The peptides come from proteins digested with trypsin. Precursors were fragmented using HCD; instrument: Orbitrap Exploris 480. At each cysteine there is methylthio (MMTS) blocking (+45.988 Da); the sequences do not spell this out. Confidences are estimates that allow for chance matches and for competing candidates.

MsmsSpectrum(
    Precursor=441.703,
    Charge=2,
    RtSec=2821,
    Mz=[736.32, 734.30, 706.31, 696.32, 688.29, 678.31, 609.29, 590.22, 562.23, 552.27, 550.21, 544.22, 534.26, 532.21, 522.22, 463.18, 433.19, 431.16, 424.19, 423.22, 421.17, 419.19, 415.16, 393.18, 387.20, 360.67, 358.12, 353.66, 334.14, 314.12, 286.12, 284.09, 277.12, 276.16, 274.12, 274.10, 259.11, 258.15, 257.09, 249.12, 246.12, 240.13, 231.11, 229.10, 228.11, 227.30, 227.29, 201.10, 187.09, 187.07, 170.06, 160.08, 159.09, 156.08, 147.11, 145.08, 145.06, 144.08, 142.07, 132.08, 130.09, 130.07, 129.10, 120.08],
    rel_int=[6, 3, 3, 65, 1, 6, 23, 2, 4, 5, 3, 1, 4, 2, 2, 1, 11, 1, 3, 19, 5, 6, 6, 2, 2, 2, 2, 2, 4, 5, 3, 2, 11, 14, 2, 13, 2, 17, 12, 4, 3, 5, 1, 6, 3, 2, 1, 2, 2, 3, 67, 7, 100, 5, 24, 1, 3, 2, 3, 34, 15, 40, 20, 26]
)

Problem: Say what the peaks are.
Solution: 147.11 y1 +K, 276.16 y2 +E, 423.22 y3 +F, 552.27 y4 +E, 609.29 y5 +G, 696.32 y6 +S, 274.12 b2 +WS, 129.10 y1-H2O, 130.09 y1-NH3, 258.15 y2-H2O, 534.26 y4-H2O, 678.31 y6-H2O, 246.12 a2, 433.19 prec-NH3++, 145.06 int(SG), 187.07 int(GE), 249.12 int(EF-CO), 259.11 int(EF-H2O), 274.10 int(SGE), 277.12 int(EF), 334.14 int(GEF), 421.17 int(SGEF), 463.18 int(GEFE), 120.08 F immonium, 159.09 W immonium

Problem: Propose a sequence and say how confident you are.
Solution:
#1 WSGEFEK (secure)

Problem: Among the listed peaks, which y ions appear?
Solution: y1, y2, y3, y4, y5 and y6.

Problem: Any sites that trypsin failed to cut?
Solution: No missed cleavages.

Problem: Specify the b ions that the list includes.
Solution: b2.

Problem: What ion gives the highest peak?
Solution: You are looking at W immonium at m/z 159.09, which corresponds to the immonium ion of tryptophan.